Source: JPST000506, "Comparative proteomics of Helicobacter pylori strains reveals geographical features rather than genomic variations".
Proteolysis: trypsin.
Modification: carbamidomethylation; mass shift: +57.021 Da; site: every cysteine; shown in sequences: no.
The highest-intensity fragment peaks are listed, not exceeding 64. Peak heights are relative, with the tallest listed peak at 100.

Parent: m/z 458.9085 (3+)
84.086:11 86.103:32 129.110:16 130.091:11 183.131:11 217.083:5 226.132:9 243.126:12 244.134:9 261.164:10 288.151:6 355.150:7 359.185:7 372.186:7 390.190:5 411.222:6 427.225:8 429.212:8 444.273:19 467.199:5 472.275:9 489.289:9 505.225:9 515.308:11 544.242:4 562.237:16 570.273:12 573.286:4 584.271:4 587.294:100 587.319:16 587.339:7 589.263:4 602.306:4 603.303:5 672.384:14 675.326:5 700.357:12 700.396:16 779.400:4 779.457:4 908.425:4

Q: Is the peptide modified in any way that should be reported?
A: None.

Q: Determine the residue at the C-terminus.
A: Residue: lysine (K).

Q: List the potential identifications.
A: RMALDLLGDENK [almost certain]

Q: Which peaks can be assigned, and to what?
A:
* 261.16 = y2
* 390.19 = y3
* 505.23 = y4
* 562.24 = y5
* 675.33 = y6
* 288.15 = b2
* 359.19 = b3
* 472.28 = b4
* 587.29 = b5
* 700.40 = b6
* 130.09 = y1-NH3
* 244.13 = y2-NH3
* 372.19 = y3-H2O
* 544.24 = y5-H2O
* 570.27 = b5-NH3
* 427.23 = b8-NH3++
* 129.11 = a1
* 444.27 = a4
* 672.38 = a6